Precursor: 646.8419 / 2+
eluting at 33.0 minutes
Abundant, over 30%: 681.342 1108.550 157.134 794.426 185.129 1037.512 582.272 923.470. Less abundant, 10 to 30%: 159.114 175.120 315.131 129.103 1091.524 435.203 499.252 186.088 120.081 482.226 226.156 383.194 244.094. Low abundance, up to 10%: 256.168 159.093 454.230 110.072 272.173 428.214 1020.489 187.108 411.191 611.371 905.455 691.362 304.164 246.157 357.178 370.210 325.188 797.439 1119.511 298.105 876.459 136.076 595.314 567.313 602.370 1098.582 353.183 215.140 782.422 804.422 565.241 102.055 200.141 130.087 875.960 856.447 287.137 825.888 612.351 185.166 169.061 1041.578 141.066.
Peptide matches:
#1 ALANEIVFMER (firm, 99%)
Mods: none
Theoretical neutral mass: 1291.6595 Da
Error: +7.6 ppm
Bonds covered: 9 of 10
Neutral mass: 1291.669 Da
Residues the ladder does not order: A1-L2
Interpreted peaks:
175.120  y1
304.164  y2
435.203  y3
582.272  y4
681.342  y5
794.426  y6
923.470  y7
1037.512  y8
1108.550  y9
185.129  b2
256.168  b3
370.210  b4
499.252  b5
287.137  y2-NH3
565.241  y4-NH3
905.455  y7-H2O
1020.489  y8-NH3
1091.524  y9-NH3
353.183  b4-NH3
482.226  b5-NH3
595.314  b6-NH3
157.134  a2
186.088  AN internal
244.094  NE internal
315.131  ANE internal
357.178  NEI internal
428.214  LANE internal
102.055  imm(E)
120.081  imm(F)

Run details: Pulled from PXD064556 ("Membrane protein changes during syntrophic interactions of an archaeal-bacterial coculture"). Species listed for the study: Nitratidesulfovibrio vulgaris str. Hildenborough and Methanococcus maripaludis S2. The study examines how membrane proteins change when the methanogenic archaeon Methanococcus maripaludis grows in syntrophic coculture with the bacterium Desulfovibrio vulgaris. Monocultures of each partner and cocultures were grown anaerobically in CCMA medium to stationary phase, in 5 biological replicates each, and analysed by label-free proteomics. The sample: material: whole cells; medium: CCMA medium, anaerobic, 37 °C; time: stationary phase. Digestion protease: trypsin. The mass spectrometer used was Orbitrap Exploris 480, with HCD as the fragmentation method.